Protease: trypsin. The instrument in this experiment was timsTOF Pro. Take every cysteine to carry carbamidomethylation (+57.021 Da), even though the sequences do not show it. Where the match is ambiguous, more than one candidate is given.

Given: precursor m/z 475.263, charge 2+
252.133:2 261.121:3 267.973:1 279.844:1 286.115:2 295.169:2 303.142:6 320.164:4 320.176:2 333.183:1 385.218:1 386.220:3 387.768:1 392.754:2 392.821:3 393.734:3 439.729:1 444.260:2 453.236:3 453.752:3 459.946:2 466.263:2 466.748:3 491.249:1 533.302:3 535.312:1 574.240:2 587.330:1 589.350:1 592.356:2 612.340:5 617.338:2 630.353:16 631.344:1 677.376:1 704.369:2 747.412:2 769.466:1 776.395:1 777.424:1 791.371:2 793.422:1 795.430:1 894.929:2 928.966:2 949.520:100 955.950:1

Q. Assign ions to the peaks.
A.
| m/z | ion |
|---|---|
| 333.183 | y3 +SAR |
| 533.302 | y5 +TV |
| 630.353 | y6 +P |
| 393.734 | y7^2+ +R |
| 320.176 | b2 +YR |
| 617.338 | b5 +PTV |
| 704.369 | b6 +S |
| 612.340 | y6-H2O |
| 385.218 | y7-NH3^2+ |
| 303.142 | b2-NH3 |
| 466.263 | p-H2O^2+ |
| 466.748 | p-NH3^2+ |
| 949.520 | p |

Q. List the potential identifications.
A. YRPTVSAR
Probability: 98%
Not ruled out: n/a

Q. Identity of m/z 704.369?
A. m/z 704.369, ion b6, the first 6 residues (YRPTVS), charge 1+.

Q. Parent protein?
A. Type I secretion outer membrane protein rsaFb (rsaFb, A0A0H3C7S5), residues 275 to 282.

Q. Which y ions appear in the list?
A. y3, y5, y6 and y7.